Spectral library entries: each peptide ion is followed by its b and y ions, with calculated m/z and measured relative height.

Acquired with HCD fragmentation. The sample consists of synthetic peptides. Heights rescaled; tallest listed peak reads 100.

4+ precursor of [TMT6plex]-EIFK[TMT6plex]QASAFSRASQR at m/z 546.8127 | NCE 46
175.119 100 y1
303.178 8 y2
309.178 2 y5²⁺
352.694 3 y6²⁺
359.213 62 b1
390.210 17 y3
426.228 3 y7²⁺
461.247 39 y4
472.297 57 b2
488.815 64 b4²⁺
505.262 3 y9²⁺
522.628 3 y12³⁺
540.781 7 y10²⁺
552.845 42 b5²⁺
571.651 3 y13³⁺
588.363 23 b6²⁺
604.810 7 y11²⁺
609.346 10 y14³⁺
619.365 26 b3
631.879 31 b7²⁺
667.398 13 b8²⁺
670.711 7 b14³⁺
704.380 4 y6
740.932 2 b9²⁺
1080.554 2 y10

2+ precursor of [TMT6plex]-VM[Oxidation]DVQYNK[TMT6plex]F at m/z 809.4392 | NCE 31
329.239 83 b1
476.274 13 b2
523.344 35 y2
591.301 57 b3
637.387 48 y3
690.369 22 b4
726.900 26 b8²⁺
800.450 78 y4
818.428 17 b5
928.509 52 y5
981.491 9 b6
1027.577 100 y6
1095.534 9 b7
1142.604 30 y7
1289.640 13 y8

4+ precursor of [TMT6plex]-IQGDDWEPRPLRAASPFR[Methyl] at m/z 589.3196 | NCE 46
189.135 100 y1
217.132 25 y3²⁺
336.203 9 y2
343.254 89 b1
409.735 3 y7²⁺
427.923 32 y11³⁺
433.256 20 y3
466.277 3 y8²⁺
471.313 36 b2
514.804 27 y9²⁺
520.288 16 y4
528.334 13 b3
532.963 13 y13³⁺
591.325 14 y5
641.381 10 y11²⁺
643.361 48 b4
662.362 23 y6
758.388 100 b5
944.468 13 b6

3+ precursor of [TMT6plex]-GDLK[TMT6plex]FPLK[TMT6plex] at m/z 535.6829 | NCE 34
287.192 5 b1
293.710 6 y3²⁺
376.276 31 y1
402.219 60 b2
436.784 54 b4²⁺
489.360 7 y2
510.318 100 b5²⁺
515.303 5 b3
545.873 15 y5²⁺
558.845 7 b6²⁺
586.413 61 y3
602.415 86 y6²⁺
615.387 18 b7²⁺
659.929 5 y7²⁺
733.481 15 y4
872.561 2 b4
1019.629 2 b5

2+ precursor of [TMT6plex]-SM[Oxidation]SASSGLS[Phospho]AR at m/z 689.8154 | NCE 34
175.119 98 y1
246.156 100 y2
317.202 33 b1
464.238 11 b2
551.270 7 b3
622.307 16 b4
709.339 13 b5
796.371 7 b6
853.392 13 b7
966.476 7 b8

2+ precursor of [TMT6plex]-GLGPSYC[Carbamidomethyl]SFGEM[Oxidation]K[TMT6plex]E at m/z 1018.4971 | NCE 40
287.192 100 b1
400.276 66 b2
457.297 65 b3
505.318 35 y2
554.350 8 b4
641.382 39 b5
652.354 5 y3
804.445 28 b6
838.418 4 y5
964.476 28 b7
1051.508 28 b8
1198.576 15 b9
1255.598 15 b10
1384.641 18 b11

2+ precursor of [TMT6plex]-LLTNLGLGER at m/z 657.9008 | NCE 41
175.119 100 y1
304.162 5 y2
343.254 93 b1
361.183 14 y3
456.338 48 b2
474.267 8 y4
531.289 23 y5
557.386 33 b3
644.373 17 y6
671.429 88 b4
758.416 19 y7
784.513 23 b5
841.534 64 b6
859.463 40 y8
954.619 7 b7
972.547 52 y9
1011.640 7 b8

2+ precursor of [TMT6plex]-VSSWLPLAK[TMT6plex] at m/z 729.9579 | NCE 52
329.239 80 b1
376.276 42 y1
416.271 86 b2
447.313 36 y2
503.303 100 b3
560.397 10 y3
657.450 22 y4
689.382 21 b4
802.466 3 b5

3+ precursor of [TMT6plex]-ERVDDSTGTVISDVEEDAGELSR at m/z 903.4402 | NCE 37
175.119 23 y1
258.161 4 b2²⁺
262.151 8 y2
359.213 5 b1
365.208 35 b4²⁺
375.235 20 y3
422.722 53 b5²⁺
466.238 5 b6²⁺
504.278 4 y4
515.314 3 b2
516.762 6 b7²⁺
545.272 27 b8²⁺
561.299 19 y5
595.796 100 b9²⁺
632.336 100 y6
645.330 70 b10²⁺
701.872 22 b11²⁺
729.409 12 b4
745.388 8 b12²⁺
747.363 29 y7
802.902 48 b13²⁺
844.436 21 b5
852.436 5 b14²⁺
876.406 33 y8
916.957 3 b15²⁺
931.468 3 b6
981.479 2 b16²⁺
990.456 1 y19²⁺
1005.448 42 y9
1032.516 3 b7
1038.992 3 b17²⁺
1074.511 1 b18²⁺
1089.537 9 b8
1104.517 34 y10
1167.543 1 b20²⁺
1190.585 20 b9
1219.544 21 y11
1267.601 1 b22²⁺
1289.653 16 b10
1306.576 52 y12
1419.660 18 y13
1518.728 3 y14
1604.797 3 b13

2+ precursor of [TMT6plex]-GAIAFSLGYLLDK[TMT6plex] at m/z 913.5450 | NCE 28
358.229 16 b2
376.276 100 y1
471.313 25 b3
491.303 23 y2
542.350 29 b4
604.387 17 y3
689.418 24 b5
717.471 13 y4
776.450 13 b6
880.534 9 y5
889.534 16 b7
937.556 35 y6
946.556 13 b8
1050.640 10 y7
1109.619 10 b9
1137.672 20 y8
1284.740 13 y9
1355.777 22 y10
1450.814 42 b12
1468.861 10 y11

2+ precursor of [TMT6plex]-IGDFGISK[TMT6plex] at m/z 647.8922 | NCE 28
343.254 29 b1
376.276 10 y1
400.276 6 b2
463.308 18 y2
515.303 100 b3
576.392 4 y3
633.413 20 y4
662.371 12 b4
780.482 82 y5
832.477 9 b6
895.509 5 y6
919.509 4 b7
952.530 23 y7

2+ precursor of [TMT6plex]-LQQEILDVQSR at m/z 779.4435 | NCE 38
175.119 23 y1
262.151 8 y2
343.254 37 b1
390.210 7 y3
471.313 23 b2
489.278 100 y4
599.371 12 b3
604.305 8 y5
717.389 8 y6
728.414 40 b4
830.473 11 y7
841.498 21 b5
954.582 6 b6
959.516 6 y8
1069.609 33 b7
1087.574 8 y9
1168.677 4 b8
1215.633 10 y10

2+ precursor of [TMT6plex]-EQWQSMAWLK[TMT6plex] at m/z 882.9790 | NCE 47
359.213 100 b1
376.276 55 y1
487.271 93 b2
489.360 29 y2
673.351 27 b3
675.439 13 y3
746.476 5 y4
801.409 31 b4
888.441 27 b5
964.549 4 y6
1019.482 11 b6
1090.519 4 b7

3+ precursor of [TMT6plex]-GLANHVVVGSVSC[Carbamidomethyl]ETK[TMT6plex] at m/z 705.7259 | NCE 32
361.711 100 b5²⁺
376.276 14 y1
411.245 79 b6²⁺
460.779 56 b7²⁺
471.313 2 b3
477.323 14 y2
510.314 18 b8²⁺
538.824 10 b9²⁺
582.340 7 b10²⁺
585.356 32 b4
598.313 1 y9²⁺
606.366 10 y3
675.391 2 b12²⁺
697.382 3 y11²⁺
722.415 16 b5
766.397 15 y4
821.483 6 b6
853.429 40 y5
920.552 4 b7
952.497 9 y6
1019.620 1 b8
1039.529 10 y7
1076.641 1 b9
1096.551 29 y8
1195.619 20 y9
1294.687 16 y10
1393.756 1 y11